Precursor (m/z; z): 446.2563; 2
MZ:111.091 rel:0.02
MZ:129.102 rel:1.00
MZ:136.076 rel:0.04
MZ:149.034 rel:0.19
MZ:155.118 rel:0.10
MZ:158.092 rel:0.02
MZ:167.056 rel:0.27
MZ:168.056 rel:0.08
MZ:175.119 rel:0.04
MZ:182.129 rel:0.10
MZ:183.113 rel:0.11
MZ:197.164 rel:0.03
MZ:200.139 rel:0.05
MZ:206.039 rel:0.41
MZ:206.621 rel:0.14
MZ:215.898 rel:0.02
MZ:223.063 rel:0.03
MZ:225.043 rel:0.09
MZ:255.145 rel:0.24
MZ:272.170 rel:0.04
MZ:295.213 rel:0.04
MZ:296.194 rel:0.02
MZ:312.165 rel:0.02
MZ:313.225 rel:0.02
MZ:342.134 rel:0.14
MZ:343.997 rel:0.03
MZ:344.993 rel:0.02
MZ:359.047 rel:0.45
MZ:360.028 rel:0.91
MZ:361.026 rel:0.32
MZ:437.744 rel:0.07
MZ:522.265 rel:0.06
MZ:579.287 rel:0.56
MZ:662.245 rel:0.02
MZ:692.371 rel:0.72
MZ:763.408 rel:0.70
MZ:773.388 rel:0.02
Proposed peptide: KALGYSPR 99%
Mods: none; Theoretical neutral mass: 890.4974 Da; Precursor mass error: +0.7 ppm; Intensity explained: 40%; Bonds covered: 6 of 7; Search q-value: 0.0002
Annotated peaks:
692.371 → y6
763.408 → y7
579.287 → y5
255.145 → y2-NH3
183.113 → b2-NH3
182.129 → b2-H2O
437.744 → precursor-NH3(2+)
522.265 → y4
200.139 → b2
272.170 → y2
136.076 → imm Y
175.119 → y1
295.213 → b3-H2O
313.225 → b3
158.092 → y1-NH3
296.194 → b3-NH3

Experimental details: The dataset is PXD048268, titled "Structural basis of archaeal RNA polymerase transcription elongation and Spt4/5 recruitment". The sample was sourced from Pyrococcus furiosus. Sample details: strain: HisOnly; material: His-tag affinity eluate from cell lysate; genotype: plasmid expressing 6xHis-tag only; treatment: pulldown bait: His-tag only (control); time: 12 hours growth; medium: half-strength SME with yeast extract, peptone, pyruvate; setting: 95 °C, anaerobic. Proteins were cut into peptides with trypsin. Instrument = Q Exactive HF.